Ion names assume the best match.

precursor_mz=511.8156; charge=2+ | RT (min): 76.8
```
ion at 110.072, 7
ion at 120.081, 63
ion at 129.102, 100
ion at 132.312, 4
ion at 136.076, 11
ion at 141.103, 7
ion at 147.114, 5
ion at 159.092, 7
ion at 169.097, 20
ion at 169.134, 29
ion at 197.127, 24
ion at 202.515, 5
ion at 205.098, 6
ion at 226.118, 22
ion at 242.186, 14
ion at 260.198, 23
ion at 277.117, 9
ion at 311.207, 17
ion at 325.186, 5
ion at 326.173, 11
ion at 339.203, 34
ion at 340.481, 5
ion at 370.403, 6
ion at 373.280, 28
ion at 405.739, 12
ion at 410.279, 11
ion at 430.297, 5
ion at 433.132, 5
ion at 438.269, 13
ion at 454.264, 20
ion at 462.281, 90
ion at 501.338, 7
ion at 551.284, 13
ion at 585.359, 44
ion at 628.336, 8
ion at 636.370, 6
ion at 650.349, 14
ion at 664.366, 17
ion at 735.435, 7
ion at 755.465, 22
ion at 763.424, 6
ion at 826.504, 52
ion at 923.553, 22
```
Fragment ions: 462.281 is y9++, 826.504 is y8+, 585.359 is y5+, 339.203 is internal-PAGL, 169.134 is a2+, 373.280 is y3+, 197.127 is b2+, 260.198 is y2+, 226.118 is internal-PAG, 755.465 is y7+, 923.553 is y9+, 454.264 is internal-PDLK, 169.097 is internal-PA, 650.349 is b7+, 242.186 is y2-H2O+, 551.284 is internal-PAGLPD, 438.269 is b5+, 326.173 is internal-LPD, 141.103 is internal-PA-CO, 325.186 is b4+
Possible sequences: {"VPAGLPDLKL": "99%"}
Calculated monoisotopic mass: 1021.6172 Da | Error: -0.5 ppm | Cleavages seen: 7 of 9 | Organism: Rattus norvegicus | Specificity: one end was not made by the enzyme

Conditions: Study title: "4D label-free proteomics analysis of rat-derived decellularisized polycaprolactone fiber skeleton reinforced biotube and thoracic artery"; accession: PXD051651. Species: Rattus norvegicus. Sample conditions: material: decellularized polycaprolactone fiber reinforced biotube. The digesting enzyme was trypsin. Mass spectrometer Orbitrap Fusion, fragmentation HCD.